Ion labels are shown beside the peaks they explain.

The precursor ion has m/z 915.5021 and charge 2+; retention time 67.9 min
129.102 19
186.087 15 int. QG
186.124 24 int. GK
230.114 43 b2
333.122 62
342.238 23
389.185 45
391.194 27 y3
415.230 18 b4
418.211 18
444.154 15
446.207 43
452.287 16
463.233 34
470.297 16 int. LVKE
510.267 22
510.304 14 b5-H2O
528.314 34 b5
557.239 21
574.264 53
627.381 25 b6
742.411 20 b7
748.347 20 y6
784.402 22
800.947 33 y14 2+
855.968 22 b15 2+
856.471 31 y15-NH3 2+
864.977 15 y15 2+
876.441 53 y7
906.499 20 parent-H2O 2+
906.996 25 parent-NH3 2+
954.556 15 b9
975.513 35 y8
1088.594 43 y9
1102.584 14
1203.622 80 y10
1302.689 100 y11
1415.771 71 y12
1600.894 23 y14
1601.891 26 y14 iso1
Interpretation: TQGKIVDLVKELDRDT
ID confidence: very high, 99%
Modified residues: none | Elemental formula: C78H136N22O28 | Monoisotopic mass: 1828.9894 Da | Precursor error: +0.1 ppm | Bond coverage: 11 of 15 | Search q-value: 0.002 | Measured neutral mass: 1828.990 Da | Residues whose order the peaks leave open: G3-K4, E11-D13, R14-D15

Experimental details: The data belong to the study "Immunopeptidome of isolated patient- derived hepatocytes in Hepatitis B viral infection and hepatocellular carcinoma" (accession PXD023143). Organism of origin: Homo sapiens. Sample details: extract: HLA-I bound peptides (immunoprecipitation). No protease digestion was performed before the peptides were measured. Peptides were fragmented with HCD and the spectra were recorded on Orbitrap Fusion Lumos.